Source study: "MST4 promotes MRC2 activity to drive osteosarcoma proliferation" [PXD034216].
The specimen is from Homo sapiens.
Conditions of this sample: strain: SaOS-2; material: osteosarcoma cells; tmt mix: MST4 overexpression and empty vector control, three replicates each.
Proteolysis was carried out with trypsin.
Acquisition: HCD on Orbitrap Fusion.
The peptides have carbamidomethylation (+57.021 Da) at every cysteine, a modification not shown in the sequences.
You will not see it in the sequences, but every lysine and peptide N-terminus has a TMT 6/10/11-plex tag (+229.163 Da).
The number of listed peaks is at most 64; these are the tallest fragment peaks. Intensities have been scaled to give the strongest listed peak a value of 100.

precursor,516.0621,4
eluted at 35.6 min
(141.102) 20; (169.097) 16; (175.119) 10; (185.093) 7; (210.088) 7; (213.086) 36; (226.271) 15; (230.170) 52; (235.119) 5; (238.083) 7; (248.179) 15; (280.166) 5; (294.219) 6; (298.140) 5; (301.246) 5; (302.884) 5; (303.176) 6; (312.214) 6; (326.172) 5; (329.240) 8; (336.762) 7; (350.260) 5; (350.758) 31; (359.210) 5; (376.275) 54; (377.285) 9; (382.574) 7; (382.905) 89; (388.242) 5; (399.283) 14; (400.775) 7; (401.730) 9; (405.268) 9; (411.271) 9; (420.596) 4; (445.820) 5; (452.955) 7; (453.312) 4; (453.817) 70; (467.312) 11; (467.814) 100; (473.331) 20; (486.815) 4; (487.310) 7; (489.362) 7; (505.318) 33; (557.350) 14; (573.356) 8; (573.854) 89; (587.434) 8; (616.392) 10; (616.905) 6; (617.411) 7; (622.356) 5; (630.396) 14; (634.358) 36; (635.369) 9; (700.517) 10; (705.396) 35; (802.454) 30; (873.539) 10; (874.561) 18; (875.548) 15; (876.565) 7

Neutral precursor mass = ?
2060.219 Da, found by subtracting 1.00728 from the m/z and multiplying the difference by 4.

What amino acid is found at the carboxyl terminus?
K, that is, lysine.

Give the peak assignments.
ion	m/z
y1+ +K	376.275
y2+ +E	505.318
y3+ +E	634.358
y4+ +A	705.396
y5+ +P	802.454
y5++	401.730
b1+ +K	587.434
b1++	294.219
b2+ +L	700.517
b2++	350.758
b3++ +P	399.283
b4++ +H	467.814
b4+++	312.214
b6++ +PD	573.854
b6+++	382.905
b7++ +L	630.396
b7+++	420.596
b8+++ +P	452.955
y2-H2O+	487.310
internal-PA-CO	141.102
internal-PA	169.097
internal-PD-CO	185.093
internal-PD	213.086
internal-PH	235.119
internal-PAE	298.140
internal-PDL	326.172
cleaved tag	230.170

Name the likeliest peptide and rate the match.
KLPHPDLPAEEK
Assignment confidence: 99%

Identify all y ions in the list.
y1, y2, y3, y4 and y5.

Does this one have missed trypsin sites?
1 (after K1).

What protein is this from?
Ubiquitin carboxyl-terminal hydrolase 39 (USP39, Q53GS9), residues 359 to 370.

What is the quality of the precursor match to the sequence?
Using the theoretical m/z of 516.0632, one obtains an error of -2.2 ppm.